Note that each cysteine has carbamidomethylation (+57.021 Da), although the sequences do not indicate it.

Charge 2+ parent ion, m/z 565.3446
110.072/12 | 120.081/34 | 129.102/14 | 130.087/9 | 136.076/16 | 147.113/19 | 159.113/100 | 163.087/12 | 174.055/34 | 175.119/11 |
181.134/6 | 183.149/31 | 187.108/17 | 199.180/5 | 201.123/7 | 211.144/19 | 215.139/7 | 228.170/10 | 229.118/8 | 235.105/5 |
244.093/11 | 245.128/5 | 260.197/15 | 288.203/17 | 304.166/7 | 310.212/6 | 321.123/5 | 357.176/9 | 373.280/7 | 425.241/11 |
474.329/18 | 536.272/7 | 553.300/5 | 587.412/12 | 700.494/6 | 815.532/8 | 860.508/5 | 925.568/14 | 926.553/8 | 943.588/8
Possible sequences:
  SVQDIITLLK | 0.99
Theoretical neutral mass: 1128.6754 Da
Mass error: -0.7 ppm
Matched intensity: 53%
Backbone bonds with an ion: 8 of 9
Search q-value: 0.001
Fragment matches: 159.113: a2 | 147.113: y1 | 474.329: y4 | 187.108: b2 | 260.197: y2 | 129.102: y1-18 | 925.568: y8-18 | 587.412: y5 | 244.093: internal-QD | 130.087: y1-17 | 357.176: internal-QDI | 943.588: y8 | 229.118: internal-DI | 815.532: y7 | 926.553: y8-17 | 201.123: internal-DI-28 | 215.139: internal-IT | 373.280: y3 | 700.494: y6

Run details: The study covers Spodoptera frugiperda and Trichoplusia ni. Enzyme used for proteolysis: trypsin. The peak lists were processed by MaxQuant, which moves fragments of known charge to their 1+ m/z.